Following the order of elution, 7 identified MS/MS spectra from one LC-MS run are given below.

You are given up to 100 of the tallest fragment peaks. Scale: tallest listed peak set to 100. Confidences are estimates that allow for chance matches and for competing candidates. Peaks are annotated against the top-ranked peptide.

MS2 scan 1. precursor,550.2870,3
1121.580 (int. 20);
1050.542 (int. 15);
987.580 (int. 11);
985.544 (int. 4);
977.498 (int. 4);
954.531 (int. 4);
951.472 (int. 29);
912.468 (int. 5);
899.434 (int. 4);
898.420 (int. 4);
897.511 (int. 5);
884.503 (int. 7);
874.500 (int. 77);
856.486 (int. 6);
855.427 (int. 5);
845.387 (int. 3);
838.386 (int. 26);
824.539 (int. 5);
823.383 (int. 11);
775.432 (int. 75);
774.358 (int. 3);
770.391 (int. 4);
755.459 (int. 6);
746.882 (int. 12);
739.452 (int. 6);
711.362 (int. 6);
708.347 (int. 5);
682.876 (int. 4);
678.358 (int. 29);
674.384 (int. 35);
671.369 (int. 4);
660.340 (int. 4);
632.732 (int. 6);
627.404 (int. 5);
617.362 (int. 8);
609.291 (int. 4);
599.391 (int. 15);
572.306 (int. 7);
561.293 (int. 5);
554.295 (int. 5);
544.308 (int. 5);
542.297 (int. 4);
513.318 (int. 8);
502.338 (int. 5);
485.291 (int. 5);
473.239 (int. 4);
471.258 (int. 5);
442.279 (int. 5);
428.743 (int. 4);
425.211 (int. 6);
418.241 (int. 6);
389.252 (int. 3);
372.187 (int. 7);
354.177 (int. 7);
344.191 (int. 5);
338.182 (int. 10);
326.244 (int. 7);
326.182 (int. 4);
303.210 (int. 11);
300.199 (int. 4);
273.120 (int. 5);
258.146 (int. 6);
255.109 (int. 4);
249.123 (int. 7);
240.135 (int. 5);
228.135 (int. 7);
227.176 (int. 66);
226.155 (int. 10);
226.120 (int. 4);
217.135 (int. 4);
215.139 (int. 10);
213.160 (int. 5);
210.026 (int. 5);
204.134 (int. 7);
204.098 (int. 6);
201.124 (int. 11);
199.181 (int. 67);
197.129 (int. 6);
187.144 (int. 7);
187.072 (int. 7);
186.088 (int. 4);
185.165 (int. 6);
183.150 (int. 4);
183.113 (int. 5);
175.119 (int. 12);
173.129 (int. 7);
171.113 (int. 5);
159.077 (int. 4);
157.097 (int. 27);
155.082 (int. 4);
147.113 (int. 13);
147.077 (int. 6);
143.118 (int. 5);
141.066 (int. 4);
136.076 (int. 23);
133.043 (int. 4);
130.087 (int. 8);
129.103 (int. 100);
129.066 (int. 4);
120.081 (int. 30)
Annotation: 129.103 a2; 130.087 y1-NH3; 133.043 C(cam) immonium; 136.076 Y immonium; 147.113 y1; 157.097 b2; 186.088 internal-AGG; 228.135 b3; 240.135 internal-SVA-H2O; 258.146 internal-SVA; 273.120 internal-AGGS; 303.210 y2; 418.241 y3; 561.293 y9 2+; 678.358 y5; 711.362 y13 2+; 746.882 y14 2+; 838.386 y6; 951.472 y7; 1050.542 y8; 1121.580 y9
Call: GVAGGSVAVLC[+57.0215]PYN[+0.9840]RK (prob. 98%)
Modifications: carbamidomethylation on C11 and deamidation on N14 | Calculated monoisotopic mass: 1647.8403 Da | Precursor mass error: -0.7 ppm | Taxon: Homo sapiens | Residues whose order the peaks leave open: G1-V2, G4-V7, P12-Y13

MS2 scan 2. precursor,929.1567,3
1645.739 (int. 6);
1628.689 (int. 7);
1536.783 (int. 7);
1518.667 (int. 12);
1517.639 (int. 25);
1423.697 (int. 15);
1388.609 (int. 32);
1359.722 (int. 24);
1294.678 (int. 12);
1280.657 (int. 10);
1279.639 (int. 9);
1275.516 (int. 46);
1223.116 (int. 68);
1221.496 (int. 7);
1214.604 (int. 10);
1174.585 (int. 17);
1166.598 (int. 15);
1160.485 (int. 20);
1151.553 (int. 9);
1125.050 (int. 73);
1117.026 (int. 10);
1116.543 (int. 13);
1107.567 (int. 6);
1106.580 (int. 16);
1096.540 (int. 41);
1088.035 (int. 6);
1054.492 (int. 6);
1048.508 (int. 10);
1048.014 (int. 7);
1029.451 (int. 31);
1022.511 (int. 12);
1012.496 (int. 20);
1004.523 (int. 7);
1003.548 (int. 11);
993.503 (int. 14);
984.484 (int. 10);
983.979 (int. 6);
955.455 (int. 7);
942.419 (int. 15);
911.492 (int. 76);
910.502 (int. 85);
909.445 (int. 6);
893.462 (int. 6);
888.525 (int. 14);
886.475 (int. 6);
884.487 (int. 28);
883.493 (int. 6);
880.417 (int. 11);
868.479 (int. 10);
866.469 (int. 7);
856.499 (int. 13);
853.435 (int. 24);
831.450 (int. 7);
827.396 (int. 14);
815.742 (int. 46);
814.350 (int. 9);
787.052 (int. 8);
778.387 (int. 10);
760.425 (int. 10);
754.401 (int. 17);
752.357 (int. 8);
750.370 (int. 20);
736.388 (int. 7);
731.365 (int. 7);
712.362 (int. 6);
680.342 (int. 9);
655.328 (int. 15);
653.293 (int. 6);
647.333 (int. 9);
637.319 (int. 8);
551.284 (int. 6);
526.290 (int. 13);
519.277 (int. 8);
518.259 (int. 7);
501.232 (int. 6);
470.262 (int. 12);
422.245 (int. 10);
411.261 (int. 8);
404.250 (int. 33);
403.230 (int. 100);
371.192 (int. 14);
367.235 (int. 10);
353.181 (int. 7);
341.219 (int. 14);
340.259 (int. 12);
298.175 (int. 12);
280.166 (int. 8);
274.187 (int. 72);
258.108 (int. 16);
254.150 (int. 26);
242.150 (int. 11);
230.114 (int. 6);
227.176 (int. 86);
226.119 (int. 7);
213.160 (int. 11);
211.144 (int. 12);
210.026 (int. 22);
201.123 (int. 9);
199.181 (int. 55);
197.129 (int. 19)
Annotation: 199.181 a2; 226.119 internal-GPA; 227.176 b2; 254.150 internal-PVG; 340.259 b3; 353.181 internal-LEQ-H2O; 367.235 internal-LPVG; 371.192 internal-LEQ; 404.250 y4; 519.277 y5; 647.333 y6; 712.362 y12 2+; 760.425 y7; 815.742 y23 3+; 853.435 y24 3+; 888.525 y8; 955.455 y16 2+; 983.979 y17 2+; 984.484 y17 2+ iso1; 1003.548 y9; 1004.523 b19-NH3 2+; 1012.496 y18 2+; 1048.014 y19 2+; 1048.508 y19 2+ iso1; 1088.035 y20-NH3 2+; 1096.540 y20 2+; 1116.543 y21-NH3 2+; 1125.050 y21 2+; 1166.598 y10; 1174.585 y22 2+; 1214.604 y23-NH3 2+; 1223.116 y23 2+; 1279.639 y24 2+; 1294.678 y11; 1423.697 y12; 1536.783 y13
Call: LILPVGPAGGNQMLEQYDKLQDGSIK picked at isotope +1 (prob. 90%)
Modifications: none | Calculated monoisotopic mass: 2783.4528 Da | Taxon: Homo sapiens | Residues whose order the peaks leave open: N11-M13, G23-K26

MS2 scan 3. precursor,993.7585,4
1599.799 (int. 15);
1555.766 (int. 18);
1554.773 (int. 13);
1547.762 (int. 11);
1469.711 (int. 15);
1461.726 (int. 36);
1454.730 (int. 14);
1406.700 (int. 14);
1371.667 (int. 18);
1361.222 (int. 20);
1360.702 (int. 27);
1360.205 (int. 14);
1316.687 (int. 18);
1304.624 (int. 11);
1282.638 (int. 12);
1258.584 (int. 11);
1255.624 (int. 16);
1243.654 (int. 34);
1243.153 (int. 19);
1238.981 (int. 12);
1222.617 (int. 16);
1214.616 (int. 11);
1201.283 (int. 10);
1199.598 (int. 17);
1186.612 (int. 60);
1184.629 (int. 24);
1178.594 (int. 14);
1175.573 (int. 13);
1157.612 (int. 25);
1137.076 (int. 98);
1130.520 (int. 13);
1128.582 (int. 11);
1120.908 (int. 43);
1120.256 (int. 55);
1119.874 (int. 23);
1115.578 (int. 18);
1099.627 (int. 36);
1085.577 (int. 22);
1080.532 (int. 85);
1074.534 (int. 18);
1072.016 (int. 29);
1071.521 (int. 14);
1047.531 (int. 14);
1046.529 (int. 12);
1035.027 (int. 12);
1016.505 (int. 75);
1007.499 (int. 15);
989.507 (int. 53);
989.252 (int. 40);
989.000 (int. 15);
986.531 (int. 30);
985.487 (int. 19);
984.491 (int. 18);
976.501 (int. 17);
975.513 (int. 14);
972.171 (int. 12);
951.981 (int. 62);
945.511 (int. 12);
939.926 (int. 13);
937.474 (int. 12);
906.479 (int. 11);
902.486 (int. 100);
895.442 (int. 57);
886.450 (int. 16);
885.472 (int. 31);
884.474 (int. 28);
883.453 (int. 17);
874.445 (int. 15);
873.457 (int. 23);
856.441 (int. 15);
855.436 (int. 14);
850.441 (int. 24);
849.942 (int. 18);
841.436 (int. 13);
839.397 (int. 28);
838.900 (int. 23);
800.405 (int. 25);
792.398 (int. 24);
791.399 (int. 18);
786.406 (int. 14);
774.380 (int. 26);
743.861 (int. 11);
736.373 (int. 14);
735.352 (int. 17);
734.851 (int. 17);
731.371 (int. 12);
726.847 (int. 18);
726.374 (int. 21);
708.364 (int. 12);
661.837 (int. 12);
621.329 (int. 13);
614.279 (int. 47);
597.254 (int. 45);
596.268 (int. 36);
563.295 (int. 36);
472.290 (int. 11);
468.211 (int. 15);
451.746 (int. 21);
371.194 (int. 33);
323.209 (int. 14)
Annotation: 323.209 internal-PPK; 371.194 b3; 451.746 y8 2+; 468.211 b4-NH3; 563.295 y5; 596.268 b5-H2O; 597.254 b5-NH3; 614.279 b5; 734.851 b13-H2O 2+; 735.352 b13-NH3 2+; 743.861 b13 2+; 774.380 y14 2+; 800.405 b14 2+; 838.900 y15 2+; 839.397 y15 2+ iso1; 849.942 b15 2+; 850.441 b15 2+ iso1; 884.474 y8-H2O; 885.472 y8-H2O iso1; 895.442 y16 2+; 902.486 y8; 906.479 b16 2+; 951.981 y17 2+; 989.000 precursor-H2O 4+; 989.252 precursor-NH3 4+; 989.507 precursor-NH3 4+ iso1; 1007.499 y18-H2O 2+; 1016.505 y18 2+; 1035.027 b18 2+; 1046.529 b9-H2O; 1047.531 b9-H2O iso1; 1071.521 y19-H2O 2+; 1072.016 y19-NH3 2+; 1074.534 y10; 1080.532 y19 2+; 1137.076 y20 2+; 1184.629 y11-H2O; 1186.612 y21 2+; 1243.153 y22 2+; 1243.654 y22 2+ iso1; 1316.687 y23 2+; 1360.205 y24 2+; 1360.702 y24 2+ iso1; 1547.762 y14; 1599.799 b14
Call: QELNEPPKQSTSFLVLQEILESEEKGDPNKPSGFR picked at isotope +1 (prob. 90%)
Modifications: none | Calculated monoisotopic mass: 3969.9960 Da | Taxon: Homo sapiens | Residues whose order the peaks leave open: Q1-L3, N4-E5, P6-T11, S22-K25, G26-D27, P28-K30, P31-R35

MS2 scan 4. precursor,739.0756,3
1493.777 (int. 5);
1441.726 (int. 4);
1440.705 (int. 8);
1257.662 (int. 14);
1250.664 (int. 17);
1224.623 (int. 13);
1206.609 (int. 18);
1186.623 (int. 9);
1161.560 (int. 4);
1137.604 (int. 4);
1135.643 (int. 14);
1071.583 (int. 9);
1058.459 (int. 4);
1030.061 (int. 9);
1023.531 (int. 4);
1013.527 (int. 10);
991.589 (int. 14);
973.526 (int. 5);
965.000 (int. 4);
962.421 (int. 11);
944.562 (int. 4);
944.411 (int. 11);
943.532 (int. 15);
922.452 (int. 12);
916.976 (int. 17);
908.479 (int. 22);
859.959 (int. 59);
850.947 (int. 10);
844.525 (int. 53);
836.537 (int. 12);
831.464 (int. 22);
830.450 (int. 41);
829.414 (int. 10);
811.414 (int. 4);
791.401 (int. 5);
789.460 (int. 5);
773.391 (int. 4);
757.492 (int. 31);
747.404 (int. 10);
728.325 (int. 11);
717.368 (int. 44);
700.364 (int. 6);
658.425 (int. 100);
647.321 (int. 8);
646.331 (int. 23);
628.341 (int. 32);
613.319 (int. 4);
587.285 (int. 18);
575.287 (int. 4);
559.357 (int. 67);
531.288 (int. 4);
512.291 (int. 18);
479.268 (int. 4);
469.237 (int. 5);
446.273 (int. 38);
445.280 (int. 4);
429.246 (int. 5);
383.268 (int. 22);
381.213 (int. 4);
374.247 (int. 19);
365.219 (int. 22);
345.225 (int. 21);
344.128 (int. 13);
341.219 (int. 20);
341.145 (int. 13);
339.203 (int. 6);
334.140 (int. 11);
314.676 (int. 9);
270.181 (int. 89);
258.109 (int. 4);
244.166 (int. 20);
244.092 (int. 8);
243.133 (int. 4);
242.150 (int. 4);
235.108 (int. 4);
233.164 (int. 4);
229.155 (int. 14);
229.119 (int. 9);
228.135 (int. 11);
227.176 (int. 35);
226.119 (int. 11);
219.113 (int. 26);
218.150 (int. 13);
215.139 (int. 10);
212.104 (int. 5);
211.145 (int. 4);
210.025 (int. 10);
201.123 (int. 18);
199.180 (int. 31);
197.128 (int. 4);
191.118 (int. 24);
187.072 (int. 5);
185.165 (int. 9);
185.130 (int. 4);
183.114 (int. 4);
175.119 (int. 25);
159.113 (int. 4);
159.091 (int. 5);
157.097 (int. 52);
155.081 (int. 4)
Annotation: 157.097 b1; 175.119 y1; 197.128 internal-IT-H2O; 199.180 internal-LL-CO; 212.104 internal-NP; 215.139 internal-IT; 226.119 internal-PQ; 227.176 internal-LL; 228.135 internal-LN; 235.108 internal-SF; 244.092 internal-QD; 270.181 b2; 341.145 internal-PQD; 341.219 internal-LLN; 345.225 y3; 383.268 b3; 429.246 y4-NH3; 446.273 y4; 469.237 internal-PQDK; 559.357 y5; 658.425 y6; 747.404 y14 2+; 757.492 y7; 844.525 y8; 850.947 y16-H2O 2+; 859.959 y16 2+; 916.976 y17 2+; 965.000 y18-NH3 2+; 973.526 y18 2+; 991.589 y9; 1030.061 y19 2+; 1135.643 y11; 1137.604 b10; 1206.609 b11-H2O; 1224.623 b11; 1250.664 y12; 1440.705 b13-H2O
Call: [+43.0058]-ILLNPQDKDGSFSVVITGLR (prob. 99%)
Modifications: carbamylation on the N-terminus | Calculated monoisotopic mass: 2214.2008 Da | Precursor mass error: +1.9 ppm | Taxon: Homo sapiens | Residues whose order the peaks leave open: P5-Q6, D7-K8, G18-L19

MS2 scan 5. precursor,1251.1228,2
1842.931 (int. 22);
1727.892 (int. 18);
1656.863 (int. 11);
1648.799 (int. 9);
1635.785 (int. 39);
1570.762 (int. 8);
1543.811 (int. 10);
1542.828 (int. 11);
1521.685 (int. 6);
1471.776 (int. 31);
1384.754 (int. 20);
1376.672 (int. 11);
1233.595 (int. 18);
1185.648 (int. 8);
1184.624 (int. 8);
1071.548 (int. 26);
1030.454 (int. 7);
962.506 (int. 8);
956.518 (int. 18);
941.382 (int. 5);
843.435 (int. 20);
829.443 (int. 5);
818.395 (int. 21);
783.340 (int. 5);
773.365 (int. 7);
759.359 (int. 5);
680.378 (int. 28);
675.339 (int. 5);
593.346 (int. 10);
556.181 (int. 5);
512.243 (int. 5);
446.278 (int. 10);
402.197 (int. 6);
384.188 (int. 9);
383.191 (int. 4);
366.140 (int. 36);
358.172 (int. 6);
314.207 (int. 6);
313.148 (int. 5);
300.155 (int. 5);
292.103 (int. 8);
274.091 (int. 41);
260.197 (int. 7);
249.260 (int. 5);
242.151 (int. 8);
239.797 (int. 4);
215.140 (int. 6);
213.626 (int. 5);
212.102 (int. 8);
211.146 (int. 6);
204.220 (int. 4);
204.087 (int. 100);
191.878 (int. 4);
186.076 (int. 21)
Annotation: 212.102 b3-H2O; 260.197 y2; 314.207 internal-SLL; 358.172 internal-TQQ; 384.188 b5-H2O; 402.197 b5; 446.278 y3; 512.243 b6-H2O; 593.346 y4; 680.378 y5; 843.435 y6; 941.382 b10-NH3; 956.518 y7; 1071.548 y8; 1184.624 y9; 1384.754 y11; 1471.776 y12; 1542.828 y13; 1656.863 y14; 1727.892 y15; 1842.931 y16
Call: ATGATQQDANASSLLDIYSFWLK picked at isotope +1 (prob. 90%)
Modifications: none | Calculated monoisotopic mass: 2499.2282 Da | Taxon: Homo sapiens | Residues whose order the peaks leave open: A1-T5, S13-L14, L22-K23

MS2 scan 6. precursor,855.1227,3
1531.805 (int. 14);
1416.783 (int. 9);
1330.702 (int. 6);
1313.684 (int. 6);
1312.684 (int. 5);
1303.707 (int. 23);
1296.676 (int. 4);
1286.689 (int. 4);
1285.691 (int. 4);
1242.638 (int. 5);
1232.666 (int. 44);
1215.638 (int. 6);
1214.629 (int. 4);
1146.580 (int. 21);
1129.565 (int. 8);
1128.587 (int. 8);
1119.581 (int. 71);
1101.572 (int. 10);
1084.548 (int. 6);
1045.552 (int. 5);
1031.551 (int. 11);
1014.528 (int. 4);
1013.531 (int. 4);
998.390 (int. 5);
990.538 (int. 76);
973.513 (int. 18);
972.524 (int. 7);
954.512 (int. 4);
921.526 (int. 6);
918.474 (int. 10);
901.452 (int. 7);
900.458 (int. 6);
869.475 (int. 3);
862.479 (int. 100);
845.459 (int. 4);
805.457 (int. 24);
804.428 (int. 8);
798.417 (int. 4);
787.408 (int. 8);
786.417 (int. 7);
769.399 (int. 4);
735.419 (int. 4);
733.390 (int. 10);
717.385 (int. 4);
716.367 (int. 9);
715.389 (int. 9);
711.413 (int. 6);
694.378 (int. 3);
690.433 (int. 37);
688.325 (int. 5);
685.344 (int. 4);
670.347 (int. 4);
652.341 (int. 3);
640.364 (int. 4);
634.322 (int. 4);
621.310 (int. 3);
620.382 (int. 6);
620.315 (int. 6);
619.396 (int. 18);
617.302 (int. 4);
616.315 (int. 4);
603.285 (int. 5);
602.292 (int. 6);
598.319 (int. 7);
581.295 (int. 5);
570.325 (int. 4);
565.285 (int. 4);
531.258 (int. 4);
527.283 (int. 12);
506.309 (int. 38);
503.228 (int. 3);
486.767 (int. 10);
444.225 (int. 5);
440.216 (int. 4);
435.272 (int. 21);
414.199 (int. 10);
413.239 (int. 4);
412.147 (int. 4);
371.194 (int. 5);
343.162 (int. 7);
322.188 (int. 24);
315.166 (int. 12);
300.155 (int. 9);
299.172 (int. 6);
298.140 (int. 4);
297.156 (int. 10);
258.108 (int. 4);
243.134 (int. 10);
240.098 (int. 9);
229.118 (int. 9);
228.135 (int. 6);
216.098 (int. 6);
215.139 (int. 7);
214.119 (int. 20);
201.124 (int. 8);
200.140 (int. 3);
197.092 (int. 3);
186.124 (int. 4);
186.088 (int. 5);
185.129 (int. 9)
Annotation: 185.129 internal-AL; 186.088 internal-AN; 186.124 a2; 197.092 b2-NH3; 200.140 internal-NI-CO; 201.124 internal-ID-CO; 214.119 b2; 215.139 internal-LE-CO; 216.098 internal-NT; 228.135 internal-NI; 229.118 internal-ID; 240.098 internal-EQ-H2O; 243.134 internal-LE; 258.108 internal-EQ; 297.156 b3-H2O; 298.140 b3-NH3; 299.172 internal-LAN; 300.155 internal-DLA; 315.166 b3; 322.188 y2; 343.162 internal-NID; 371.194 internal-LEQ; 413.239 internal-IDLA; 414.199 internal-ANID; 435.272 y3; 444.225 b4-H2O; 486.767 y9-H2O 2+; 506.309 y4; 531.258 b5-H2O; 602.292 b6-H2O; 603.285 b6-NH3; 619.396 y5; 690.433 y6; 716.367 b7-NH3; 733.390 b7; 786.417 b8-H2O; 787.408 b8-NH3; 804.428 b8; 805.457 y7; 845.459 y8-NH3; 862.479 y8; 900.458 b9-H2O; 901.452 b9-NH3; 918.474 b9; 972.524 y9-H2O; 973.513 y9-NH3; 990.538 y9; 1014.528 b10-NH3; 1031.551 b10; 1101.572 y10-H2O; 1119.581 y10; 1129.565 b11-NH3; 1146.580 b11; 1215.638 y11-NH3; 1232.666 y11; 1242.638 b12-NH3; 1285.691 y12-H2O; 1286.689 y12-H2O iso1; 1303.707 y12; 1312.684 b13-H2O; 1313.684 b13-NH3; 1330.702 b13; 1416.783 y13; 1531.805 y14
Call: VNTFSALANIDLALEQGDALALFR picked at isotope +1 (prob. 90%)
Modifications: none | Calculated monoisotopic mass: 2561.3490 Da | Taxon: Homo sapiens | Residues whose order the peaks leave open: V1-N2, F4-L7, F23-R24

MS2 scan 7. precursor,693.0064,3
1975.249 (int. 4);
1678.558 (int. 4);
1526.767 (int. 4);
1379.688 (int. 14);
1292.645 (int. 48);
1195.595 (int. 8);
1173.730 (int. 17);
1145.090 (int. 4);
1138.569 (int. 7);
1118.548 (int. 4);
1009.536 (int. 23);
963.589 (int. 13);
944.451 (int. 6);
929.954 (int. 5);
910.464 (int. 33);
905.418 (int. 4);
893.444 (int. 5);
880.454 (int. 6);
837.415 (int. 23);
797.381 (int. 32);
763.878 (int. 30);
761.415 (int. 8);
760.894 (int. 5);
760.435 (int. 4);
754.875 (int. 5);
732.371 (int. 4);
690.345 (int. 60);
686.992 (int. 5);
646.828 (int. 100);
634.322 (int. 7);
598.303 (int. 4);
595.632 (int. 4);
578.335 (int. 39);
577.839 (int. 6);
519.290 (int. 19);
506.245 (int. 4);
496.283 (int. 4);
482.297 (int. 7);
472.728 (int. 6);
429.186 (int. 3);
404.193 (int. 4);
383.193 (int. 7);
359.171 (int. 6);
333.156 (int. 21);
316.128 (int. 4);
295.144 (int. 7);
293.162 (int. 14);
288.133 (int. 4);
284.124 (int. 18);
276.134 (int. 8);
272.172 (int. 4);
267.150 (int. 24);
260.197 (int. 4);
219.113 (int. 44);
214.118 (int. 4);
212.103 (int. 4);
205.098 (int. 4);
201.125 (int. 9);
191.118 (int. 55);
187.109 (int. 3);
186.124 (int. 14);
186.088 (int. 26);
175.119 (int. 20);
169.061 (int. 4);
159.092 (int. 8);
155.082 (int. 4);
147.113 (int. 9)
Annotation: 155.082 internal-PG; 175.119 y1; 186.088 internal-GQ; 191.118 a2; 205.098 internal-FG; 219.113 b2; 267.150 internal-FF-CO; 276.134 b3; 284.124 internal-PGE; 295.144 internal-FF; 333.156 internal-FGQ; 383.193 internal-PGEV; 404.193 b4; 519.290 y4; 598.303 y10 2+; 634.322 y5; 646.828 y11 2+; 690.345 y12 2+; 754.875 y13-H2O 2+; 763.878 y13 2+; 797.381 y6; 837.415 y14 2+; 893.444 y7-NH3; 910.464 y7; 929.954 y16 2+; 1009.536 y8; 1138.569 y9; 1195.595 y10; 1292.645 y11; 1379.688 y12; 1526.767 y13
Call: AFGQFFSPGEVIYN[+0.9840]KTDR (prob. 99%)
Modifications: deamidation on N14 | Calculated monoisotopic mass: 2075.9953 Da | Precursor mass error: +1.0 ppm | Taxon: Homo sapiens | Residues whose order the peaks leave open: A1-F2, K15-D17

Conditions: Species sampled: Homo sapiens. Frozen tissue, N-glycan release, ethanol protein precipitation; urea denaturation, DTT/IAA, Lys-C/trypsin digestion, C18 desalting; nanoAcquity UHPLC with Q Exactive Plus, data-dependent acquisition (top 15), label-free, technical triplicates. Experimental condition: material: lung tissue; clinical group: lung adenocarcinoma tumor; method: nanoLC-MS/MS, Q Exactive Plus, data-dependent, label-free. Proteolysis was carried out with trypsin. Peptide fragmentation: HCD.